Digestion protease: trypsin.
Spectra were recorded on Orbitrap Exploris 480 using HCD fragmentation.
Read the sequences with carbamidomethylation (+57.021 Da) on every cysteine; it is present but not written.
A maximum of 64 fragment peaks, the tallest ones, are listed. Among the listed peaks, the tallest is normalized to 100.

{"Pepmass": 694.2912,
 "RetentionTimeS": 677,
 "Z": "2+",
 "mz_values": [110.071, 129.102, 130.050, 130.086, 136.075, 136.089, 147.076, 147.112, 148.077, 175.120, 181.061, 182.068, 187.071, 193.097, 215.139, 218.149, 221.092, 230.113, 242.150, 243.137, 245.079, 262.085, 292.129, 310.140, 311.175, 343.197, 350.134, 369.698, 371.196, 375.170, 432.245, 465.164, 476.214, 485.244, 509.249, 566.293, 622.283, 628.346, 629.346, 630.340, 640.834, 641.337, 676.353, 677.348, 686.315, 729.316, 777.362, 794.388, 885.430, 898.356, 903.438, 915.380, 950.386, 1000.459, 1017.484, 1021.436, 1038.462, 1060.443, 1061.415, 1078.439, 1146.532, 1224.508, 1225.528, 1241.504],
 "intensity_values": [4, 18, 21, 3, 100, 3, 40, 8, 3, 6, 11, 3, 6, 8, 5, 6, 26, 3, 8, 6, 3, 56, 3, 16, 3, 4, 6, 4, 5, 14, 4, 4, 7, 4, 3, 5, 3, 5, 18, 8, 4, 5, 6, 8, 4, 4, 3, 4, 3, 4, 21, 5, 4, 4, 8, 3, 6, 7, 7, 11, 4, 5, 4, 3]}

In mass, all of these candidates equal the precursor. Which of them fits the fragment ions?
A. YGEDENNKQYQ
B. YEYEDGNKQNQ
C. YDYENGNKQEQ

Option A.

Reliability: 0.99
Interpreted peaks: 136.075 immonium Y, 147.076 y1, 221.092 b2, 130.050 y1-NH3, 310.140 y2, 1078.439 b9, 193.097 a2, 1061.415 b9-NH3, 1060.443 b9-H2O, 187.071 int. GE, 350.134 b3, 1224.508 y10, 566.293 y4, 465.164 b4, 950.386 b8, 485.244 int. NNKQ, 292.129 y2-H2O, 1241.504 b10